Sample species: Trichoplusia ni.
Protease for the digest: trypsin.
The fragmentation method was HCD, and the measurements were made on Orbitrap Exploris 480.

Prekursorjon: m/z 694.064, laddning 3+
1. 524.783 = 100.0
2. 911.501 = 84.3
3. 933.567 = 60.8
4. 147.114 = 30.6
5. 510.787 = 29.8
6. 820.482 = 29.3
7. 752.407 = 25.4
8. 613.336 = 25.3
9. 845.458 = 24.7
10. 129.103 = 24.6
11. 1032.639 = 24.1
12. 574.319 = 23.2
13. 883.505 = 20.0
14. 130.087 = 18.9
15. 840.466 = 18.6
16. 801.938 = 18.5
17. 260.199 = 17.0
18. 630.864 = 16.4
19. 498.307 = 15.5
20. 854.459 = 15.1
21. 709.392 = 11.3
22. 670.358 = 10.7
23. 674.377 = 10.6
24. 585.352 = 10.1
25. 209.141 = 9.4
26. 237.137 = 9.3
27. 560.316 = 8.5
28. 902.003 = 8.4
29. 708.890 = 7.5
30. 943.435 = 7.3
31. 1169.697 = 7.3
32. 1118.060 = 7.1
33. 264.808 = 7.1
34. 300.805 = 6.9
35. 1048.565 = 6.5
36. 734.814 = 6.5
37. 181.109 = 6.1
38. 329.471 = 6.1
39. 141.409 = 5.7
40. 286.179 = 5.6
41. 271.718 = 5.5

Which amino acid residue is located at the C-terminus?
That is lysine (K).

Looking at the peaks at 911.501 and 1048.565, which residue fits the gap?
For a gap of 137.064, the match is histidine (H), with residue mass 137.059.

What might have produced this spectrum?
RLIDN(+0.98)GLGAHVLSSSVSLLK (very strong, 99%)

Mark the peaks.
147.114 (y1) | 260.199 (y2) | 820.482 (y8) | 933.567 (y9) | 1032.639 (y10) | 1169.697 (y11) | 585.352 (y11++) | 498.307 (b4) | 613.336 (b5) | 670.358 (b6) | 840.466 (b8) | 911.501 (b9) | 1048.565 (b10) | 524.783 (b10++) | 574.319 (b11++) | 630.864 (b12++) | 674.377 (b13++) | 854.459 (b17++) | 129.103 (y1-H2O) | 130.087 (y1-NH3) | 708.890 (b14-H2O++) | 752.407 (b15-H2O++) | 801.938 (b16-H2O++) | 845.458 (b17-H2O++) | 902.003 (b18-H2O++) | 883.505 (a9) | 209.141 (internal-HV-CO) | 237.137 (internal-HV) | 709.392 (b14-H2O++ isotope)

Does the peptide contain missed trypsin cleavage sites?
1, located after R1.

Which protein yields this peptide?
SWI/SNF-related matrix-associated actin-dependent regulator of chromatin subfamily B member 1-A isoform X1 (LOC113503098, A0A7E5WKR5), residues 58 to 77.

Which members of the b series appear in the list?
b4, b5, b6, b8, b9, b10, b11, b12, b13 and b17.

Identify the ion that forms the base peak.
m/z 524.783 = b10++; the first 10 residues (RLIDNGLGAH), charge 2+.